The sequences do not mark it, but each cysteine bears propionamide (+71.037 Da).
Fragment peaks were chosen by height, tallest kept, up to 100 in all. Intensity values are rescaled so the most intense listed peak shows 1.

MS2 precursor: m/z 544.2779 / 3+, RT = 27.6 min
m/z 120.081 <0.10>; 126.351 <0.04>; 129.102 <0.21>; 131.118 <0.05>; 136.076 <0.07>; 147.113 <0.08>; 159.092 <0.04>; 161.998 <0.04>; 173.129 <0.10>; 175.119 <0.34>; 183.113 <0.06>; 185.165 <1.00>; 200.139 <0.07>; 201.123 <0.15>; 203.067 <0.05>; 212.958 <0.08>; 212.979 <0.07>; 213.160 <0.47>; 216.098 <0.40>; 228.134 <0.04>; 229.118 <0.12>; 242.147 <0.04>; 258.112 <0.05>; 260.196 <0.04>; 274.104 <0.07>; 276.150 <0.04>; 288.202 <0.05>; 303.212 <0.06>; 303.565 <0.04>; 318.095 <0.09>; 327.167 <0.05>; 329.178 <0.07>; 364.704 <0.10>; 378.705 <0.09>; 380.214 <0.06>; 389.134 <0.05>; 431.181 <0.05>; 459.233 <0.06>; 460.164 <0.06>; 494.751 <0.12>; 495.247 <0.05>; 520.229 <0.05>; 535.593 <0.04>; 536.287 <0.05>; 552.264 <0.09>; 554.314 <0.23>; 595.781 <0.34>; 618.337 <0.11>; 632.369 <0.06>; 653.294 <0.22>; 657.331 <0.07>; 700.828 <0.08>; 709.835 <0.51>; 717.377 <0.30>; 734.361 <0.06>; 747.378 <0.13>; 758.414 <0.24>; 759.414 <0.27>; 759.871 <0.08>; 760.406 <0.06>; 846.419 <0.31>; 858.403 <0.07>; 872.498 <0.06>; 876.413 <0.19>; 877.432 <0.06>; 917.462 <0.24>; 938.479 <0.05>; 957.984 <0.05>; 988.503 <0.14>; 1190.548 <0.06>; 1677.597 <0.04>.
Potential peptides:
* IVLDSDAAEYGGHKR (99%)
Formula: C70H111N21O24
Theoretical neutral mass: 1629.8111 Da
Precursor mass error: +0.5 ppm
Backbone bonds with an ion: 11 of 14
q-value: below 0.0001
Precursor neutral mass: 1629.812 Da
Labelled peaks: 136.076 (Imm-Y), 175.119 (y1), 185.165 (a2), 201.123 (int. LD-CO), 203.067 (int. DS), 213.160 (b2), 229.118 (int. LD), 274.104 (int. SDA), 303.212 (y2), 318.095 (int. DSD), 459.233 (y8^2), 494.751 (y9^2), 552.264 (y10^2), 554.314 (y5), 595.781 (y11^2), 653.294 (y12^2), 700.828 (y13-H2O^2), 709.835 (y13^2), 717.377 (y6), 846.419 (y7), 917.462 (y8), 988.503 (y9), 1190.548 (y11)

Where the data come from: Sample: Bos taurus. Sample details: strain: German Holstein; material: kidney cortex and medulla; medium: total mixed ration, 15% crude protein. The digesting enzyme was trypsin. The measurements were made on Q Exactive HF.